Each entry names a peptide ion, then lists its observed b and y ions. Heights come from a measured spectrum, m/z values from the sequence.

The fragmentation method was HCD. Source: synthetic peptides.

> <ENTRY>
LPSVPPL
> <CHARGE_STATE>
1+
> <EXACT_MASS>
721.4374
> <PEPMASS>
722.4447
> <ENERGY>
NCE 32
Ion m/z	Relative	ion
211.144	30	b2
229.155	190	y2
298.176	60	b3
326.207	999	y3
397.245	40	b4
494.297	20	b5
609.361	10	y6

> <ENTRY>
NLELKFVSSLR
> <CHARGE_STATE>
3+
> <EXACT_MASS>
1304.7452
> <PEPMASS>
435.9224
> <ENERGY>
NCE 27
Ion m/z	Relative	ion
175.119	80	y1
228.134	160	b2
231.637	40	y4^2
281.171	10	y5^2
288.203	60	y2
357.177	60	b3
375.235	200	y3
418.753	260	y7^2
462.267	999	y4
470.261	20	b4
475.295	240	y8^2
539.816	310	y9^2
561.336	380	y5
596.358	160	y10^2
708.404	559	y6
745.424	70	b6
836.499	80	y7
949.583	10	y8

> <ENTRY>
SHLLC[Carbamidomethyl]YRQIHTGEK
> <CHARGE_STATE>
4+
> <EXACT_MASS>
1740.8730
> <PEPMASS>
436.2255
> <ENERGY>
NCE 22
Ion m/z	Relative	ion
225.098	444	b2
434.225	222	y4
436.893	333	b10^3
468.907	222	y11^3
506.601	999	y12^3
532.596	333	b13^3
646.314	222	y10^2

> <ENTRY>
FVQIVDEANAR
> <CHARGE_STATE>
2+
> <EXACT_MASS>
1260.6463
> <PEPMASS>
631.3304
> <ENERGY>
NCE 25
Ion m/z	Relative	ion
175.119	30	y1
246.156	40	y2
247.144	380	b2
360.199	80	y3
375.203	999	b3
387.691	80	y7^2
431.236	170	y4
488.287	290	b4
508.262	360	y9^2
557.796	40	y10^2
560.279	200	y5
587.355	90	b5
675.306	699	y6
702.382	20	b6
774.374	909	y7
887.458	579	y8
1015.517	350	y9
1016.505	130	b9

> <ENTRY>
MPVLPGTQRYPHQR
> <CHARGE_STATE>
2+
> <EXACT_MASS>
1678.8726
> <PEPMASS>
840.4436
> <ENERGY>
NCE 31
Ion m/z	Relative	ion
175.119	612	y1
229.101	112	b2
303.178	87	y2
328.169	999	b3
441.253	350	b4
537.289	325	y4
620.321	475	y10^2
620.829	175	b11^2
676.863	200	y11^2
700.353	225	y5
726.397	62	y12^2
774.923	237	y13^2
980.535	137	b9
1143.598	137	b10
1239.634	337	y10
1240.651	137	b11
1352.718	62	y11
1505.768	275	b13

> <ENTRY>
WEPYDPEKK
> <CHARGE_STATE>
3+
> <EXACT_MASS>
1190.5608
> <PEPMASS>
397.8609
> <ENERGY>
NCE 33
Ion m/z	Relative	ion
147.113	230	y1
251.155	579	y4^2
275.208	519	y2
308.669	20	y5^2
316.129	170	b2
404.250	160	y3
413.182	20	b3
438.727	200	y7^2
501.303	999	y4
576.245	10	b4
616.330	160	y5
779.393	180	y6

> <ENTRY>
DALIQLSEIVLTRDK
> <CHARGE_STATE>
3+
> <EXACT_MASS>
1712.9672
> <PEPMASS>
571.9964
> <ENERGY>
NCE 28
Ion m/z	Relative	ion
147.113	10	y1
187.071	230	b2
300.155	300	b3
413.239	50	b4
418.241	10	y3
519.289	30	y4
530.803	80	y9^2
587.346	190	y10^2
632.373	50	y5
651.375	819	y11^2
707.917	999	y12^2
731.441	50	y6
764.459	420	y13^2
844.525	20	y7
1060.600	40	y9
1173.684	20	y10

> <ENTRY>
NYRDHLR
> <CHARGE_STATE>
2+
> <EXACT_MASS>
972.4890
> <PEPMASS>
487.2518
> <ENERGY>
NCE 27
Ion m/z	Relative	ion
175.119	569	y1
278.114	20	b2
288.203	40	y2
343.654	40	b5^2
348.699	40	y5^2
400.196	40	b6^2
425.262	999	y3
430.230	40	y6^2
434.215	50	b3
540.289	110	y4
549.242	929	b4
686.300	120	b5
799.385	320	b6

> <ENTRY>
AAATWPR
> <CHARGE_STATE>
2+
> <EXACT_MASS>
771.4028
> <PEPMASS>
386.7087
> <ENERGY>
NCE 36
Ion m/z	Relative	ion
143.081	896	b2
175.119	539	y1
214.119	92	b3
272.172	999	y2
458.251	551	y3
559.299	735	y4
630.336	964	y5
701.373	195	y6

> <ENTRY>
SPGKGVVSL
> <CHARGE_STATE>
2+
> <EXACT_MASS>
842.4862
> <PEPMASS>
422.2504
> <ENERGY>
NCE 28
Ion m/z	Relative	ion
132.102	500	y1
185.092	100	b2
219.134	999	y2
242.114	10	b3
313.187	110	b7^2
318.202	30	y3
356.703	90	b8^2
370.208	70	b4
378.734	490	y8^2
427.230	40	b5
526.298	320	b6
602.387	10	y6
625.367	639	b7
659.409	200	y7
712.399	260	b8
756.461	40	y8

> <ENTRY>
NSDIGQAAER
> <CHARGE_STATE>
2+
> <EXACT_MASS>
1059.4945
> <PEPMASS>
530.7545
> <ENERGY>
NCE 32
Ion m/z	Relative	ion
175.119	80	y1
202.082	420	b2
304.162	40	y2
317.109	280	b3
372.704	20	y7^2
375.199	90	y3
430.193	20	b4
446.236	170	y4
487.215	10	b5
574.294	110	y5
631.316	999	y6
744.400	340	y7
859.427	360	y8
946.459	60	y9